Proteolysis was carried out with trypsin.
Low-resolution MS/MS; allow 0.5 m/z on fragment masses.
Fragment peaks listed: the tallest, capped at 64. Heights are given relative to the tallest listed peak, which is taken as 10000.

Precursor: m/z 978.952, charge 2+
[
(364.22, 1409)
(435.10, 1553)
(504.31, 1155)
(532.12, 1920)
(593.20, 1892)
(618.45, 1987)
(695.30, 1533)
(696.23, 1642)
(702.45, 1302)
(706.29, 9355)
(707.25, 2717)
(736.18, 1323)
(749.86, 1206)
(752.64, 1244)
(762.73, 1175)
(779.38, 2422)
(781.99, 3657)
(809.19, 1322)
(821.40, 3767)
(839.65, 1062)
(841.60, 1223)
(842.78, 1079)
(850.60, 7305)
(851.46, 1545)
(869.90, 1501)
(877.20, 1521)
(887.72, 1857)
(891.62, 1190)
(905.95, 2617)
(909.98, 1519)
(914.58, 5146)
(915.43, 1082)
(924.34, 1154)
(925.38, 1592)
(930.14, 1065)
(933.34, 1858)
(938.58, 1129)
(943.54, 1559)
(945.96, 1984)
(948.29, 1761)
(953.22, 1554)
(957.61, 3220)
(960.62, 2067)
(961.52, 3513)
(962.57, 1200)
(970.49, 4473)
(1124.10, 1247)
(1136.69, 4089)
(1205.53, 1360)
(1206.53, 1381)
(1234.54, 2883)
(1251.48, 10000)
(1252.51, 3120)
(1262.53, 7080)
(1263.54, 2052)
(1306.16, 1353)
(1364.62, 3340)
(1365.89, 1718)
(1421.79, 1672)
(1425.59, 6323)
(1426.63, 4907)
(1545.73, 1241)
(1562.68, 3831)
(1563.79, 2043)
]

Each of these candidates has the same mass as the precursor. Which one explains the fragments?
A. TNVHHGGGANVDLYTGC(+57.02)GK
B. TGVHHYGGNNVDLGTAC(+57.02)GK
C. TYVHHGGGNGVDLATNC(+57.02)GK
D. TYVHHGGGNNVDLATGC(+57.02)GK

B, sequence TGVHHYGGNNVDLGTAC(+57.02)GK. Matched fragment ions of the b and y series: 4 for A, 21 for B, 8 for C and 14 for D.

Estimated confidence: 0.99
What each peak is:
y3	364.22
y4	435.10
a5	504.31
b5	532.12
y6	593.20
b6	695.30
y7	706.29
y7 M+1	707.25
y15^2	781.99
b8	809.19
y8	821.40
y16^2	850.60
b18^2	905.95
y12	1205.53
b12-NH3	1234.54
b12	1251.48
b12 M+1	1252.51
y13	1262.53
y13 M+1	1263.54
b13	1364.62
y14	1425.59
y14 M+1	1426.63
y15	1562.68
y15 M+1	1563.79